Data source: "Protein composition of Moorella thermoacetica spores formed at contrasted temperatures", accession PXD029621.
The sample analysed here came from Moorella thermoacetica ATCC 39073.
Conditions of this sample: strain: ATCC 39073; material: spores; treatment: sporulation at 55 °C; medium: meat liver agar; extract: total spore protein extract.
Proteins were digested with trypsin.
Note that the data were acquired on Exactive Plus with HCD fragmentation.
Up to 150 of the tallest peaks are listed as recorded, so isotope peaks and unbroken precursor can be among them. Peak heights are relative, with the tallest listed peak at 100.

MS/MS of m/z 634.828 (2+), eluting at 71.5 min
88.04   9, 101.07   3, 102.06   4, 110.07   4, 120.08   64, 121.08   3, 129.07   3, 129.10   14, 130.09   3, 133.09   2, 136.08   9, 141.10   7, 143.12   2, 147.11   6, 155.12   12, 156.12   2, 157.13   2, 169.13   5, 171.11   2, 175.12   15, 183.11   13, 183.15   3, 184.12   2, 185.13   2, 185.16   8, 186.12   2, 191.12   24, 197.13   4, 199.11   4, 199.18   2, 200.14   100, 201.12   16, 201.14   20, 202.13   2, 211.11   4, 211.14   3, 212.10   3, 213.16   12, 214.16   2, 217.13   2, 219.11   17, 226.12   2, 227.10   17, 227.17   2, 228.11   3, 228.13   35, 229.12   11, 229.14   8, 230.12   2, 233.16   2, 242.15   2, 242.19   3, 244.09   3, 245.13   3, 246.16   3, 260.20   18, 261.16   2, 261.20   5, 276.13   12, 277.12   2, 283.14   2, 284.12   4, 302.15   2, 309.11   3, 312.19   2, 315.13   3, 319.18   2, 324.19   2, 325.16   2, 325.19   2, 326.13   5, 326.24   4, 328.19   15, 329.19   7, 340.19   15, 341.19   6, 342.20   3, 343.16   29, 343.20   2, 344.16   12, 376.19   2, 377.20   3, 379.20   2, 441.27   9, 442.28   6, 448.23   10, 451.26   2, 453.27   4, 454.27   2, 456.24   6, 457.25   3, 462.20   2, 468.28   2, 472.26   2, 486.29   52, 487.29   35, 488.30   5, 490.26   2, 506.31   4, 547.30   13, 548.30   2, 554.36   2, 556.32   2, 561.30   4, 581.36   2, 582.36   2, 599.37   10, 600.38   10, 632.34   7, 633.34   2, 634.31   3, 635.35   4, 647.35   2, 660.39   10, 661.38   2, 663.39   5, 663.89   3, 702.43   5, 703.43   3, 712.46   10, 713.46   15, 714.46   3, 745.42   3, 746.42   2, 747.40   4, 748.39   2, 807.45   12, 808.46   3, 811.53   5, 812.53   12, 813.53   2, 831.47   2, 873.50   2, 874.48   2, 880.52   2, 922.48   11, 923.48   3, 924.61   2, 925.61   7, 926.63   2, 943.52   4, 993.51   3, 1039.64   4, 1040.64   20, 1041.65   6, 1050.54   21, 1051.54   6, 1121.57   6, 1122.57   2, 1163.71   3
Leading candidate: FAGADFLVAMAR [high]
Monoisotopic mass: 1267.6383 Da; Cleavages seen: 11 of 11; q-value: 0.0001
Fragment ions: imm D at 88.04, imm F at 120.08, imm F isotope at 121.08, y1 at 175.12, a2 at 191.12, b2 at 219.11, GAD internal at 244.09, y2 at 246.16, b3 at 276.13, VAM internal at 302.15, AGAD internal at 315.13, DFL internal at 376.19, y3 at 377.20, y4 at 448.23, b5 at 462.20, y5 at 547.30, y5 isotope at 548.30, y11^2+ at 561.30, y6 at 660.39, y6 isotope at 661.38, y7 at 807.45, y7 isotope at 808.46, y8 at 922.48, y8 isotope at 923.48, y9 at 993.51, y10 at 1050.54, y10 isotope at 1051.54, y11 at 1121.57, y11 isotope at 1122.57
Likely co-fragmented peptide: NIDLVILPEIK (2+, m/z 633.89): y1 at 147.11, b2 at 228.13, y2 at 260.20, b3 at 343.16, b4 at 456.24, y4 at 486.29, y5 at 599.37, y6 at 712.46, y7 at 811.53, y8 at 924.61, y9 at 1039.64